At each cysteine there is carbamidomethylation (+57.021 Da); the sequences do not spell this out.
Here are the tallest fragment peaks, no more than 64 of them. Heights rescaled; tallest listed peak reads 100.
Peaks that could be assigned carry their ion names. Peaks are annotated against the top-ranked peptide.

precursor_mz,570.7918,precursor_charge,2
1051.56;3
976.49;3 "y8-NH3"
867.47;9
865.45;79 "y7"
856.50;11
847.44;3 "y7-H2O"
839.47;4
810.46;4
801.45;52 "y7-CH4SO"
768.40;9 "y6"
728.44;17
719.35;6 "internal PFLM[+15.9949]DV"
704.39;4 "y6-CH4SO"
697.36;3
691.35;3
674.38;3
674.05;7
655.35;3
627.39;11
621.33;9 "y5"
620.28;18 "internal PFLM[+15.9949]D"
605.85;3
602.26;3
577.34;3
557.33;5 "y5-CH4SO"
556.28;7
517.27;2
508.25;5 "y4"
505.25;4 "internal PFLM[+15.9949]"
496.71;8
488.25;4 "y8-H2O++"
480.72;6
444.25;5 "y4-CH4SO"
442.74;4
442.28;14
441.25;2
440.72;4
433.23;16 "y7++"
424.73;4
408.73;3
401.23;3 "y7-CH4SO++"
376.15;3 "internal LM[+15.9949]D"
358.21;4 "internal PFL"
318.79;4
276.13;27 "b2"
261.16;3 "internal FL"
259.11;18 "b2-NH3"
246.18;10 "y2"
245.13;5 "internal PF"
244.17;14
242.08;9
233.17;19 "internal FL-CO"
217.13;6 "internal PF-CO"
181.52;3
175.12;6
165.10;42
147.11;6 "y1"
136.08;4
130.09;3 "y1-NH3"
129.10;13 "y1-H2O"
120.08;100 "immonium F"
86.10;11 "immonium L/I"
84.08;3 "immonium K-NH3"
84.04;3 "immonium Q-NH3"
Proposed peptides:
1) FQPFLM[+15.9949]DVK	very strong, 99%
Modifications: oxidation on M6
Chemical formula: C54H81N11O14S
Theoretical neutral mass: 1139.5685 Da
Share of listed intensity explained: 67%
Protein match: glutathione transferase (KIW84_066459, A0A9D4WK05)
Taxon: Pisum sativum
Precursor neutral mass: 1139.569 Da
Residues the ladder does not order: F1-Q2, M6-D7

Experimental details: Species of origin: Lathyrus oleraceus. The proteins underwent trypsin digestion. Run on Orbitrap Eclipse.